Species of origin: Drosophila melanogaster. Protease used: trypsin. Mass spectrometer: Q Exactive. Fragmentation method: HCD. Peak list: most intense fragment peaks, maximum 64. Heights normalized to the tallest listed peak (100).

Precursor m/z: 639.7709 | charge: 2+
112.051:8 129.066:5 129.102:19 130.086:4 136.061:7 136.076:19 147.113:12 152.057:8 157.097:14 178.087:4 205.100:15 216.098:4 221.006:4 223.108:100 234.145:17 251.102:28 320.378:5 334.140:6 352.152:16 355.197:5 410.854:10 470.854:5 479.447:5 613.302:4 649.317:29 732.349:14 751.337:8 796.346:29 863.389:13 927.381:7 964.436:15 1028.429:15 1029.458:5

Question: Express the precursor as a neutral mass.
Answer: Multiplying (m/z − 1.00728) by 2 gives a neutral mass of 1277.527 Da.

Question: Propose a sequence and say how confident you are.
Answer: SYTMM[Oxidation]GTQESK (prob. 98%)

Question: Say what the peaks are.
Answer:
* 147.113 = y1
* 234.145 = y2
* 649.317 = y6
* 796.346 = y7
* 927.381 = y8
* 1028.429 = y9
* 251.102 = b2
* 352.152 = b3
* 129.102 = y1-H2O
* 130.086 = y1-NH3
* 732.349 = y7-CH4SO
* 863.389 = y8-CH4SO
* 964.436 = y9-CH4SO
* 334.140 = b3-H2O
* 223.108 = a2
* 136.076 = imm Y

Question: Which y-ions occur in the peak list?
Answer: y1, y2, y6, y7, y8 and y9.

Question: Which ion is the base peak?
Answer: m/z 223.108 is labelled a2, which refers to the first 2 residues (SY), charge 1+, minus CO.